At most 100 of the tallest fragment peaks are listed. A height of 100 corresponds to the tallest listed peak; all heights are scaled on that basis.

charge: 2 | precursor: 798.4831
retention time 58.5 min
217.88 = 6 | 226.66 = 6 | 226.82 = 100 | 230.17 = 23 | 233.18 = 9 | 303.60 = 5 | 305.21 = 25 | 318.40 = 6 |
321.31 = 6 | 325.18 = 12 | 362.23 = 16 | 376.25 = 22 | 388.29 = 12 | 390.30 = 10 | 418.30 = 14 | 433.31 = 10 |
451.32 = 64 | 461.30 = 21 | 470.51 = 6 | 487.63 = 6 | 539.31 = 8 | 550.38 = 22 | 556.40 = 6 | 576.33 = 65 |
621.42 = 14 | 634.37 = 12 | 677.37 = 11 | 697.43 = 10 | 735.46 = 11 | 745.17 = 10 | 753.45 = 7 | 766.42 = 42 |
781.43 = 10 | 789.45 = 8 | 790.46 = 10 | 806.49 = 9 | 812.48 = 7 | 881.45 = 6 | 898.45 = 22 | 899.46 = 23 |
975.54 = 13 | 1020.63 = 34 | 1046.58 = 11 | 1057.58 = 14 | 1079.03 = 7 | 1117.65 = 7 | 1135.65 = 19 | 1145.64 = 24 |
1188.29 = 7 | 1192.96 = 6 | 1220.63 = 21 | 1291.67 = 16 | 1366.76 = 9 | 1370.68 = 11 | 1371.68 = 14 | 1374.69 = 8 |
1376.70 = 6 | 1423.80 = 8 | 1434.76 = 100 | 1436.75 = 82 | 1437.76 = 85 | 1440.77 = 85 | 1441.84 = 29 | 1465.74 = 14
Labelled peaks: y1 = 451.32, y2 = 550.38, y3 = 621.42, y4 = 735.46, y5 = 806.49, y7 = 1020.63, y8 = 1135.65, b1 = 362.23, b2 = 461.30, b3 = 576.33, b4 = 677.37, b5 = 790.46, b7 = 975.54, b8 = 1046.58, b9 = 1145.64, y8-H2O = 1117.65, a2 = 433.31, tag ion = 305.21
Proposed sequence: (tmtpro)-GVN(deam)TLANAVK(tmtpro) (confident)
Mods: a TMTpro tag on the N-terminus, deamidation on N3 and a TMTpro tag on K10 | Elemental formula: C58[13C]14H124N14[15N]4O21 | Theoretical neutral mass: 1594.9540 Da | Bond coverage: 9 of 9 | Protein match: Chaperonin GroEL (groEL, Q6MRI1) | Protein's organism: Bdellovibrio bacteriovorus | Measured neutral mass: 1594.952 Da | Residues the ladder does not order: none

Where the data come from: enzyme=trypsin. Instrument | Orbitrap Fusion Lumos.